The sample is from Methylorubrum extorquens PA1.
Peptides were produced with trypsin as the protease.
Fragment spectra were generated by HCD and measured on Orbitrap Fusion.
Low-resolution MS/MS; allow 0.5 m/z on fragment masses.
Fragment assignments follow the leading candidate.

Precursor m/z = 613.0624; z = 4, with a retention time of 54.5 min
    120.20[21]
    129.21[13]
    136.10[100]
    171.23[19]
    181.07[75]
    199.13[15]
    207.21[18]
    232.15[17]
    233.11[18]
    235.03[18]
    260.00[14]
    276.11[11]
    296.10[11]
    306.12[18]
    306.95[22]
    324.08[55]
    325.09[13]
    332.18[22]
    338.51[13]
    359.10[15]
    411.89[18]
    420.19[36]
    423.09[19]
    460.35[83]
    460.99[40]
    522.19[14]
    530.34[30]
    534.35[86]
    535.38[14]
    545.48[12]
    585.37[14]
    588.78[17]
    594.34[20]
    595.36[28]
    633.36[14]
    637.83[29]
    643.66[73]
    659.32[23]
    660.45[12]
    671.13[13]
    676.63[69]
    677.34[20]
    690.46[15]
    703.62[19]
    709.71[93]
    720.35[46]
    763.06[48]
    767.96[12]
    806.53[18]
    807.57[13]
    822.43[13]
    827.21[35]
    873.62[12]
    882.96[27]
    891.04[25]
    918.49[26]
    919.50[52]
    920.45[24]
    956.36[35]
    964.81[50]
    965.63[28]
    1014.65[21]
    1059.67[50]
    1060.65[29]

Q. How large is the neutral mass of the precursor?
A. 2448.220 Da; that is (m/z − 1.00728) times 4.

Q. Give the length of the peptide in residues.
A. Residues: 21.

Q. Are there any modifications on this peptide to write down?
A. Yes. The peptide carries the following: carbamidomethylation on C2.

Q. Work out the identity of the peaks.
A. 120.20: Imm-F | 136.10: Imm-Y | 296.10: a2 | 306.12: b2-H2O | 324.08: b2 | 332.18: y3-NH3 | 420.19: y4 | 423.09: b3 | 522.19: b4 | 530.34: y10 2+ | 534.35: y5 | 535.38: y5 iso1 | 594.34: y11 2+ or y16 3+ | 633.36: y6 | 643.66: y17 3+ | 676.63: y18 3+ | 709.71: y19 3+ | 720.35: y7 | 763.06: y20 3+ | 827.21: y15 2+ | 891.04: y16 2+ | 964.81: y17 2+ | 1059.67: y10 | 1060.65: y10 iso1

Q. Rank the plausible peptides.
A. YC(+57.02)VVFQTLNHKPELSVNASRS (0.99)

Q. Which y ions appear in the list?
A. y4, y5, y6, y7, y10, y15, y16, y17, y18, y19 and y20.

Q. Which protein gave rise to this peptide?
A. OsmC family protein (BK022_15310, A0A1S1NZ19), residues 149 to 169 (not unique: other genes encoding it, 1).

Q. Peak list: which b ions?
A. b2, b3 and b4.

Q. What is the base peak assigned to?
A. m/z 136.10 is Imm-Y: the immonium ion of tyrosine.